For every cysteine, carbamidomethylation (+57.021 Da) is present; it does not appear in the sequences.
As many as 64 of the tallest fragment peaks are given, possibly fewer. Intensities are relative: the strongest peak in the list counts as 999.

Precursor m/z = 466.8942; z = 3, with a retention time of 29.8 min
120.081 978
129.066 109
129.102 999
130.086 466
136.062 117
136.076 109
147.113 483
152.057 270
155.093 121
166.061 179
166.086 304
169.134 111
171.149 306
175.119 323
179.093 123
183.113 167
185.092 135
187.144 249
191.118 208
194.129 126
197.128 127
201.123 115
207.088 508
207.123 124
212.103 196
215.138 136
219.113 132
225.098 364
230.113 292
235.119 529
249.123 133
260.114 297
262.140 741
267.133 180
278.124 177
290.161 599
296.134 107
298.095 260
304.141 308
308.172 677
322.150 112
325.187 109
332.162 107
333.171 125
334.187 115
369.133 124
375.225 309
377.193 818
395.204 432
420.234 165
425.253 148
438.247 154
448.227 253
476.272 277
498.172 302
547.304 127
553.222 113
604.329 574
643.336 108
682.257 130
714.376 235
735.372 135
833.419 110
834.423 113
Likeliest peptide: SPHCAELGATLDK - 99%
Formula: C58H95N17O21S
Calculated monoisotopic mass: 1397.6609 Da
Bonds covered: 10 of 12
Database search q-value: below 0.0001
From protein: Thioredoxin (PMI2169, B4F1N7)
Protein positions: 36-48
Observed mass: 1397.661 Da
Residues the ladder does not order: S1-P2, C4-A5
Peaks accounted for:
147.113	y1+
262.140	y2+
375.225	y3+
476.272	y4+
547.304	y5+
604.329	y6+
185.092	b2+
322.150	b3+
553.222	b5+
682.257	b6+
129.102	y1-H2O+
130.086	y1-NH3+
304.141	b3-H2O+
212.103	int. GAT-H2O
230.113	int. GAT
369.133	int. HCA

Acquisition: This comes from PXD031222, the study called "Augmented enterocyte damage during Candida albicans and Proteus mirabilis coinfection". The study covers Candida albicans and Proteus mirabilis HI4320. The sample: strain: HI4320; medium: KBM cell culture medium; treatment: none (unconditioned medium); time: 5 h. The sample was digested using trypsin. Instrument of acquisition: Q Exactive HF.